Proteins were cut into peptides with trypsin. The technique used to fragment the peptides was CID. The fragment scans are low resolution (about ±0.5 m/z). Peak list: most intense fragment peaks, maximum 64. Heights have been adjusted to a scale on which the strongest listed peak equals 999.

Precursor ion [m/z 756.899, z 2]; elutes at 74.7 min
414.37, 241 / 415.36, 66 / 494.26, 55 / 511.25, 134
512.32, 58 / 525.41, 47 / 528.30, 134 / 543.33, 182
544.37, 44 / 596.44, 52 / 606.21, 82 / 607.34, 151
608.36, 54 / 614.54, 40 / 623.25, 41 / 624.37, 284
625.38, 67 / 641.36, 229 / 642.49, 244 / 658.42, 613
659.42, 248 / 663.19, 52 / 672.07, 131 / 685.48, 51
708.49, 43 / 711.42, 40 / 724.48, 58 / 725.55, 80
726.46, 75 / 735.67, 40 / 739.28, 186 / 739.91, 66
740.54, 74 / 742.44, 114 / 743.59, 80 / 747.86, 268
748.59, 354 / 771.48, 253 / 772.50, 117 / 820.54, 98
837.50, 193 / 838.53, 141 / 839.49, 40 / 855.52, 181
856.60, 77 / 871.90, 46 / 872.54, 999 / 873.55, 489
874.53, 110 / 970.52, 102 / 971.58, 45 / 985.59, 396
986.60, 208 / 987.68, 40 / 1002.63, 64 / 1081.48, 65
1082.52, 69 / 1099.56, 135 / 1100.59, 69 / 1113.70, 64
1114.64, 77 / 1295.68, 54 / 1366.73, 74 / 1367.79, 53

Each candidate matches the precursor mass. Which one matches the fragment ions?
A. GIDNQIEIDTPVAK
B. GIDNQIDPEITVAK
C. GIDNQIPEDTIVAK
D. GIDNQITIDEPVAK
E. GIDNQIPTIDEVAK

GIDNQITIDEPVAK, labeled D. b and y ions matched to peaks: 12 for A, 9 for B, 9 for C, 17 for D and 10 for E.

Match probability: 99%
Identified fragments:
y4 414.37
y4 isotope 415.36
b5-NH3 511.25
b5-NH3 isotope 512.32
y5-H2O 525.41
b5 528.30
y5 543.33
y5 isotope 544.37
y11^2+ 614.54
b6-NH3 624.37
b6-NH3 isotope 625.38
b6 641.36
y6 658.42
y6 isotope 659.42
y12^2+ 672.07
b7-H2O 724.48
b7-NH3 725.55
b7 742.44
precursor-H2O^2+ 747.86
y7 771.48
y7 isotope 772.50
b8-H2O 837.50
b8 855.52
b8 isotope 856.60
y8 872.54
y8 isotope 873.55
b9 970.52
b9 isotope 971.58
y9 985.59
y9 isotope 986.60
b10-H2O 1081.48
b10-NH3 1082.52
b10 1099.56
b10 isotope 1100.59
y10 1113.70
b12 1295.68
b13 1366.73
b13 isotope 1367.79